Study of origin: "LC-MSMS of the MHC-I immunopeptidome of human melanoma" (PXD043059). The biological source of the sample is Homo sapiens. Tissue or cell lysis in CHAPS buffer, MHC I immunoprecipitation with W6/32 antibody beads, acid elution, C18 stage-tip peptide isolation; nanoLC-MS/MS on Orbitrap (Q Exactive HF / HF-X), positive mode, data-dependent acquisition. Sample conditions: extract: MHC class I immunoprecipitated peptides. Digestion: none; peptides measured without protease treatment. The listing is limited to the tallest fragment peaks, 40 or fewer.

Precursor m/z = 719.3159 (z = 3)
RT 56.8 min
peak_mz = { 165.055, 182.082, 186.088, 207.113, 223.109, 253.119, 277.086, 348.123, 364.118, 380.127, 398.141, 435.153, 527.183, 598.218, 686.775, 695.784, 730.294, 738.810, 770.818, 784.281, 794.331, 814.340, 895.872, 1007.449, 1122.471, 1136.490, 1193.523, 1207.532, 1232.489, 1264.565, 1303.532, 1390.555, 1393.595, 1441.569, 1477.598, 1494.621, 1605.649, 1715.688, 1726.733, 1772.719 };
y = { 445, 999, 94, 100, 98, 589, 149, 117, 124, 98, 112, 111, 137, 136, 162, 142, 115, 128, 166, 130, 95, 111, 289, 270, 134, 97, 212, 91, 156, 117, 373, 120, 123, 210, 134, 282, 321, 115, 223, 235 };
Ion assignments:
182.082 y1+
186.088 QG internal
223.109 a2+
253.119 y2+
277.086 M[Oxidation]E internal
348.123 M[Oxidation]EA internal
364.118 SM[Oxidation]E internal
380.127 b3-H2O+
398.141 b3+
435.153 SM[Oxidation]EA internal
527.183 b4+
598.218 b5+
686.775 b12-H2O++
695.784 b12++
730.294 b13-H2O++
784.281 b7+
794.331 b14-H2O++
895.872 b16++
1232.489 b10+
1303.532 b11+
1390.555 b12+
1477.598 b13+
1605.649 b14+
1715.688 b15-H2O+
1726.733 b16-CH4SO+
1772.719 b16-H2O+
Leading candidate: YSM[Oxidation]EAADYREASSQQGLAY 0.99
Modified residues: oxidation on M3; Explained intensity: 68%; Taxon: Homo sapiens; Observed mass: 2154.926 Da